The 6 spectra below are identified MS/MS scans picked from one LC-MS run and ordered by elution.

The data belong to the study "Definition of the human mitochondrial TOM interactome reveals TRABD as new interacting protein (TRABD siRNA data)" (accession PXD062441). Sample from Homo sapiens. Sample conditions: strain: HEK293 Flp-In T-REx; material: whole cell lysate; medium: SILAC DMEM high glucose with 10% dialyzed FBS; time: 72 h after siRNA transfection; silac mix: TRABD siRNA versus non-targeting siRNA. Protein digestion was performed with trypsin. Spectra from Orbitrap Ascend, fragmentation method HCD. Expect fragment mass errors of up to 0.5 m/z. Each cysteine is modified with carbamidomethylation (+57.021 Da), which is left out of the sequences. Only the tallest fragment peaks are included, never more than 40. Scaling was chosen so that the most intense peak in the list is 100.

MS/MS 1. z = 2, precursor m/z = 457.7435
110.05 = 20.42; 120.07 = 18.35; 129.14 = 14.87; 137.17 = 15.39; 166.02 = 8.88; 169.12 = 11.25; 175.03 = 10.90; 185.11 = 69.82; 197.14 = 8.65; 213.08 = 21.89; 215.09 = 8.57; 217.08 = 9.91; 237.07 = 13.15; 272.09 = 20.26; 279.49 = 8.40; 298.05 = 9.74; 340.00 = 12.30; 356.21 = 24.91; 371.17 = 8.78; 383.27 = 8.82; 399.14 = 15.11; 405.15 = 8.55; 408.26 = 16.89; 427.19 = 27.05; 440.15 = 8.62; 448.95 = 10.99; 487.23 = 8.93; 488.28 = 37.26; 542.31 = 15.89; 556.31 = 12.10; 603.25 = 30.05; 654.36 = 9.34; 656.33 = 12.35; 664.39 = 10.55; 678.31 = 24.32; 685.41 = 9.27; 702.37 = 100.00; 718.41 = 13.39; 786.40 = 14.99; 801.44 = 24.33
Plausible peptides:
1. IVVDSESR(+10.01), 0.99
Share of listed intensity explained: 48%
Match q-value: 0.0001
Peak annotations: 702.37 -> y6; 185.11 -> y1 or a2; 488.28 -> y4; 603.25 -> y5; 427.19 -> b4; 801.44 -> y7; 213.08 -> b2; 272.09 -> y2; 448.95 -> parent-H2O++; 383.27 -> y3-H2O

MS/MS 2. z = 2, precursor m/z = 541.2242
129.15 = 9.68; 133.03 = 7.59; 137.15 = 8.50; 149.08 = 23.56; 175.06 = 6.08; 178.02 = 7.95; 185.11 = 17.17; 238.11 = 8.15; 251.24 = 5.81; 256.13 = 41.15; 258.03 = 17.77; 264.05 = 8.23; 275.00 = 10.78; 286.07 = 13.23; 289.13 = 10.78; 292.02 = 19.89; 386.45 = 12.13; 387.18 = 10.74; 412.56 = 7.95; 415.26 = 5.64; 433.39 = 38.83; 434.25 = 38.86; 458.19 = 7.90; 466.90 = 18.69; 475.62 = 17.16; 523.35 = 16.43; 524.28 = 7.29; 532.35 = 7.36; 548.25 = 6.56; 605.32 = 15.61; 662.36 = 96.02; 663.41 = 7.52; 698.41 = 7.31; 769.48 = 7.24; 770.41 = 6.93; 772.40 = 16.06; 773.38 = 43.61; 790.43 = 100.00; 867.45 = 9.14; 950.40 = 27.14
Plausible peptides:
1. MCQGGDFTR(+10.01), 0.99
Share of listed intensity explained: 61%
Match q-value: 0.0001
Peak annotations: 790.43 -> y7; 662.36 -> y6; 773.38 -> y7-NH3; 433.39 -> y3; 950.40 -> y8; 292.02 -> b2; 466.90 -> y8-H2O++; 185.11 -> y1; 475.62 -> y8++; 772.40 -> y7-H2O; 605.32 -> y5; 286.07 -> y2; 264.05 -> a2; 663.41 -> y6 13C; 532.35 -> parent-H2O++; 548.25 -> y4; 415.26 -> y3-H2O

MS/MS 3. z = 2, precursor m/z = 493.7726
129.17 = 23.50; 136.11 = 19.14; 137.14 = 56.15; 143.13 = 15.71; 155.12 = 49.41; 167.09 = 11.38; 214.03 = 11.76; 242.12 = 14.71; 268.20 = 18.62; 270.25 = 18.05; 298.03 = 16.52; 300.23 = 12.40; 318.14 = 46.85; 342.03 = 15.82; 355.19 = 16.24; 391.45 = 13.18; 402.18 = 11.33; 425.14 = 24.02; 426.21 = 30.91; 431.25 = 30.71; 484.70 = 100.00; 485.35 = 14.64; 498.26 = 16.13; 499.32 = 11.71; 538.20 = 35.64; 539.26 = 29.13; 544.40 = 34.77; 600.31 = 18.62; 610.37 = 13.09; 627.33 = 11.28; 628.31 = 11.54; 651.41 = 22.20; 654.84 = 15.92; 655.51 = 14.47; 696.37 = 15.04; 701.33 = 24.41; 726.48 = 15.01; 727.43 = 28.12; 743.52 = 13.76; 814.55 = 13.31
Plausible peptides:
1. QDAQILYK(+8.01), 0.99
Share of listed intensity explained: 55%
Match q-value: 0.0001
Peak annotations: 484.70 -> parent-H2O++; 137.14 -> y1-H2O; 155.12 -> y1; 318.14 -> y2; 538.20 -> b5-H2O; 544.40 -> y4; 426.21 -> b4-NH3; 431.25 -> y3; 425.14 -> b4-H2O; 651.41 -> b6-H2O; 136.11 -> imm. Y; 298.03 -> b3-NH3; 726.48 -> y6-NH3; 743.52 -> y6; 300.23 -> y2-H2O

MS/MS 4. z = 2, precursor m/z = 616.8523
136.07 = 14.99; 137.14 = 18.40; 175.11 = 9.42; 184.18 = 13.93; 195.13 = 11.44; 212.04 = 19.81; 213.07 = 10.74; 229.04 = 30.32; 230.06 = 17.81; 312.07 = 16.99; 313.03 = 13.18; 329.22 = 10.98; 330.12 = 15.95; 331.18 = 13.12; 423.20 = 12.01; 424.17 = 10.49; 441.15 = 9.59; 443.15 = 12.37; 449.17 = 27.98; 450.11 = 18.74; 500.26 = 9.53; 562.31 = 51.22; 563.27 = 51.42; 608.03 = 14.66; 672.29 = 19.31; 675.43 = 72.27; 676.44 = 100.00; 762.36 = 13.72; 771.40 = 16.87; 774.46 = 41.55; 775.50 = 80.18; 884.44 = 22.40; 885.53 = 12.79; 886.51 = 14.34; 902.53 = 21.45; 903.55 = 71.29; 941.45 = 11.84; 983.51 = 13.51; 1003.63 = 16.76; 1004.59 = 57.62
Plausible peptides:
1. K(+8.01)LVIVGDGACGK(+8.01), 0.99
Share of listed intensity explained: 24%
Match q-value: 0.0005
Peak annotations: 1004.59 -> b10-NH3; 884.44 -> y9; 212.04 -> y2; 672.29 -> y7; 137.14 -> y1-H2O; 771.40 -> y8; 1003.63 -> b10-H2O; 608.03 -> parent-H2O++; 983.51 -> y10; 885.53 -> y9 13C; 443.15 -> y4; 195.13 -> y2-NH3; 500.26 -> y5

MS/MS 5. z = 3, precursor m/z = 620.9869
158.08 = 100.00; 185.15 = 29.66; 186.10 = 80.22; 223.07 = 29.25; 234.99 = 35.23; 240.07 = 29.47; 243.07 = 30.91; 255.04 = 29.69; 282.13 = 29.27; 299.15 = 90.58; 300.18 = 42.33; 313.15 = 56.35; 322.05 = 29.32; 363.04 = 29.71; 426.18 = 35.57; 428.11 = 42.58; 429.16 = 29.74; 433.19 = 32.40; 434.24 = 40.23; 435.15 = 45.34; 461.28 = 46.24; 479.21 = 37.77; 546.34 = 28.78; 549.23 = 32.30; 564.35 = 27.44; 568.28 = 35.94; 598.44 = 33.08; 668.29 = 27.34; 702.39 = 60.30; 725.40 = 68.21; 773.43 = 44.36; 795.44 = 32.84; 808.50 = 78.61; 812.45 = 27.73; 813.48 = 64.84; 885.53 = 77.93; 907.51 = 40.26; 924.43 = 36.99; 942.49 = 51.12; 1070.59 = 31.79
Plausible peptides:
1. EIVHIQAGQCGNQIGTK(+8.01), 0.99
Share of listed intensity explained: 32%
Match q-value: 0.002
Peak annotations: 885.53 -> y8; 725.40 -> y7; 702.39 -> b6-H2O; 313.15 -> y3; 773.43 -> b7-H2O; 479.21 -> b4; 426.18 -> y4; 1070.59 -> y10; 243.07 -> b2; 363.04 -> y7++; 240.07 -> b4++; 564.35 -> a5; 668.29 -> y6

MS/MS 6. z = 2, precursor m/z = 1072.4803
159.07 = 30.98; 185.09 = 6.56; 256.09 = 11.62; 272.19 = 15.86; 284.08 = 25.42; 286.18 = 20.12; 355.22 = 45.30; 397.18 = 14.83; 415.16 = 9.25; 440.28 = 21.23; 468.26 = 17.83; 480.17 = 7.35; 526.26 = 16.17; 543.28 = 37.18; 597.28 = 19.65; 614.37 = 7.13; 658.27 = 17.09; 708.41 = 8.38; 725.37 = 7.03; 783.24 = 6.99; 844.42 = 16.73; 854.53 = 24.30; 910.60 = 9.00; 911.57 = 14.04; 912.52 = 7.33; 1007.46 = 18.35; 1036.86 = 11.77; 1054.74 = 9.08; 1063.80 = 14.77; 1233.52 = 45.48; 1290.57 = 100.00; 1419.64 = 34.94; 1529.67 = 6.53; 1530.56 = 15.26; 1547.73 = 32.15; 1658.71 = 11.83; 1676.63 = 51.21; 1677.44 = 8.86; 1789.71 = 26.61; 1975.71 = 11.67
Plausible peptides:
1. APWIEQEGPEYWDQETR(+10.01), 0.99
Share of listed intensity explained: 89%
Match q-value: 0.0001
Peak annotations: 1290.57 -> y10; 1676.63 -> y13; 1233.52 -> y9; 355.22 -> b3; 543.28 -> y4; 1419.64 -> y11; 1547.73 -> y12; 159.07 -> imm. W; 1789.71 -> y14; 854.53 -> b7; 440.28 -> a4; 286.18 -> y2; 597.28 -> b5; 1007.46 -> y7; 468.26 -> b4; 658.27 -> y5; 844.42 -> y6; 526.26 -> y4-NH3; 1530.56 -> y12-NH3; 397.18 -> y3-H2O; 1063.80 -> parent-H2O++; 911.57 -> b8; 1658.71 -> y13-H2O; 1036.86 -> y16++; 1975.71 -> y15; 415.16 -> y3; 1677.44 -> y13 13C; 708.41 -> b6-NH3; 912.52 -> b8 13C; 725.37 -> b6; 185.09 -> y1; 1529.67 -> y12-H2O